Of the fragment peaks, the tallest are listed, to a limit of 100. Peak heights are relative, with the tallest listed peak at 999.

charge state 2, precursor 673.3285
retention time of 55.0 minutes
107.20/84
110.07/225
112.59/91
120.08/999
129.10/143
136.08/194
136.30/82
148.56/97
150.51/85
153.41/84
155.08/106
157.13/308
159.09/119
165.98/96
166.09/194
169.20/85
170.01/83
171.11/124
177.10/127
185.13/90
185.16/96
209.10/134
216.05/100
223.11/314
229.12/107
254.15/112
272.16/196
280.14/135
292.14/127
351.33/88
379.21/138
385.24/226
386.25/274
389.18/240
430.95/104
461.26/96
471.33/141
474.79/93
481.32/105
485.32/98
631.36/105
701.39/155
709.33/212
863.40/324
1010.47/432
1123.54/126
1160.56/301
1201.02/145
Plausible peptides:
#1 AHAVENSPGFLGF - 99%
Formula: C62H88N16O18
Intensity explained: 43%
Bonds covered: 8 of 12
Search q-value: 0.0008
From protein: Heme oxygenase (mycobilin-producing) (mhuD, P9WKH3)
Precursor neutral mass: 1344.642 Da
Termini: one end was not made by the enzyme
Order not fixed by the main ion series: A1-H2, E5-S7, P8-G9
Fragment matches: 166.09 -> y1 | 223.11 -> y2 | 209.10 -> b2 | 280.14 -> b3 | 379.21 -> b4 | 709.33 -> b7 | 863.40 -> b9 | 1010.47 -> b10 | 1123.54 -> b11 | 389.18 -> int(SPGF) | 110.07 -> Imm-H | 120.08 -> Imm-F

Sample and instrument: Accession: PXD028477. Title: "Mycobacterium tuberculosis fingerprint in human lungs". Species in the dataset: Homo sapiens and Mycobacterium tuberculosis H37Rv. Sample details: material: exhaled breath condensate; extract: total protein, trypsin digest. Proteolysis: trypsin. Mass spectrometer: Q Exactive HF-X.